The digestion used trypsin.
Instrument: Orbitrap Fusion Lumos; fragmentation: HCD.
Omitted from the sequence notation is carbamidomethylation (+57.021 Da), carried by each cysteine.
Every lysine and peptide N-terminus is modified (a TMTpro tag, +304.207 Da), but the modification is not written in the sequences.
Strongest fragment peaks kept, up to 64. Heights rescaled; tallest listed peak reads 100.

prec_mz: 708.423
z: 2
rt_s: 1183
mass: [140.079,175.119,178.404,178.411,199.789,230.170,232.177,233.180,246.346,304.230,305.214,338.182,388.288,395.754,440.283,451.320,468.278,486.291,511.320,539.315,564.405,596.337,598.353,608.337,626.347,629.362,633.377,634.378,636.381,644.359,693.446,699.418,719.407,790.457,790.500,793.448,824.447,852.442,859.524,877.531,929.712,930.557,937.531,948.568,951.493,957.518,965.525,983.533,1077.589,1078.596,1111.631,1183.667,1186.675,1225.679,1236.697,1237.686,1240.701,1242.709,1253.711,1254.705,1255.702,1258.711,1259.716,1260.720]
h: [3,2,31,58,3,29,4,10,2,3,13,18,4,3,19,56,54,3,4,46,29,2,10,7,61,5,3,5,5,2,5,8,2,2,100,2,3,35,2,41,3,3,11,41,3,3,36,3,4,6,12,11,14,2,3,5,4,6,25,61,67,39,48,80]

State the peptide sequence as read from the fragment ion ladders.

With m/z 708.423 and charge 2+, the precursor has a neutral mass of 1414.831 Da.

We read the y series from the C-terminus, starting from water plus a proton (19.018):
y1 451.320: +432.302 = K(+304.21)
y2 564.405: +113.085 = L/I
y3 693.446: +129.041 = E
y4 790.500: +97.054 = P
y5 877.531: +87.031 = S
y6 948.568: +71.037 = A
Mass difference, last y ion to MH+: 467.27 = Y with the terminal +304.21

Reading from the N-terminal end, the b series starts at a proton (1.007):
b1 468.278: +467.271 = Y with the terminal +304.21
b2 539.315: +71.037 = A
b3 626.347: +87.032 = S
b5 852.442: +226.095 = maybe E + P; order not shown
b6 965.525: +113.083 = L/I
Delta mass, final b ion to full peptide (MH+ minus water): 432.30 = K(+304.21)

The spectrum is assigned to YASPEIK, calculated mass 1414.832 Da. The masses do not tell L from I, so that choice is not read from the ladders.

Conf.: 0.99
Peak assignments: 790.500 is y4, 626.347 is b3, 451.320 is y1, 468.278 is b1, 539.315 is b2, 948.568 is y6, 877.531 is y5, 965.525 is b6, 852.442 is b5, 564.405 is y2, 440.283 is a1, 305.214 is intact tag, 937.531 is a6, 598.353 is a3, 699.418 is precursor-H2O++, 608.337 is b3-H2O, 693.446 is y3, 511.320 is a2, 824.447 is a5, 930.557 is y6-H2O, 395.754 is y4++, 859.524 is y5-H2O